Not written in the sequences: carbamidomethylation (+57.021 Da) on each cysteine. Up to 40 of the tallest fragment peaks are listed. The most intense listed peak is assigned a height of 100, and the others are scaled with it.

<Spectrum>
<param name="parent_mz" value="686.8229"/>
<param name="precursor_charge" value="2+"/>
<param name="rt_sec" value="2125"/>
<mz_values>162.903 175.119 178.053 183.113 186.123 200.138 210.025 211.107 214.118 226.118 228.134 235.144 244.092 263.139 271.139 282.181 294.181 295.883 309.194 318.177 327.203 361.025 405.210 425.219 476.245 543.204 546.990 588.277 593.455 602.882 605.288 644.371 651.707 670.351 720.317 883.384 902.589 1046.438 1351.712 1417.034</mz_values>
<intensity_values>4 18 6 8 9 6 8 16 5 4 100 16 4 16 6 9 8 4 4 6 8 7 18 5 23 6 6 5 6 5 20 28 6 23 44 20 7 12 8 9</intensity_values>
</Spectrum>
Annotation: y3 at 318.18; y4 at 405.21; y5 at 476.25; y6 at 605.29; y7 at 720.32; y8 at 883.38; y9 at 1046.44; b2 at 228.13; b3 at 327.20; b2-NH3 at 211.11; b3-H2O at 309.19; a2 at 200.14; int(NV-CO) at 186.12; int(NV) at 214.12; int(VY-CO) at 235.14; int(VY) at 263.14
Rank 1: INVYYN(deam)EASGNK
Certainty: 99%
Other contenders: n/a
Modified residues: deamidation on N6 | Mass error: +0.4 ppm | Bond coverage: 8 of 11 | Residues whose order the peaks leave open: I1-N2, G10-K12

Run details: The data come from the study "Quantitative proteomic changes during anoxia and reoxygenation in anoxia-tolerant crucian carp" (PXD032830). The sample was digested using trypsin. The mass spectrometer was Q Exactive.